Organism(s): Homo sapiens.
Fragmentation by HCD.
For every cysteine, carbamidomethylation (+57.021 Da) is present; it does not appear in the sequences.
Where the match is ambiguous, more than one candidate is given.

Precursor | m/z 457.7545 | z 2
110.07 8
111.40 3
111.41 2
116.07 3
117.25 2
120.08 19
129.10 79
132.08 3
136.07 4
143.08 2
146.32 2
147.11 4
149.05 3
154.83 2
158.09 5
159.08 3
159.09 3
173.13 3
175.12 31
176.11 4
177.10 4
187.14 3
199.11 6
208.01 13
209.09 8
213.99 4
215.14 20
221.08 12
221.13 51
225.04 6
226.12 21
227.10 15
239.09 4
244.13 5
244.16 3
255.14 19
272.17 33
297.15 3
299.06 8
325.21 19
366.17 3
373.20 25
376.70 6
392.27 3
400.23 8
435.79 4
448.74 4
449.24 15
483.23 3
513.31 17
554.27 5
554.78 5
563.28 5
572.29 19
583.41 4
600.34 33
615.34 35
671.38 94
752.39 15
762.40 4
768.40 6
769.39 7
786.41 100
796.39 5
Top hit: KDASLQPR
Confidence: high, 99%
Lower-ranked matches: nothing close
Modified residues: none; Error: -4.0 ppm; Share of listed intensity explained: 47%; Bonds covered: 7 of 7; Neutral mass: 913.494 Da; Order not fixed by the main ion series: none
Labelled peaks: 158.09 -> y1-NH3, 159.08 -> int. AS, 175.12 -> y1, 226.12 -> b2-H2O, 227.10 -> b2-NH3, 244.13 -> b2, 255.14 -> y2-NH3, 272.17 -> y2, 297.15 -> b3-H2O, 400.23 -> y3, 448.74 -> parent-H2O++, 449.24 -> parent-NH3++, 513.31 -> y4, 600.34 -> y5, 671.38 -> y6, 768.40 -> y7-H2O, 786.41 -> y7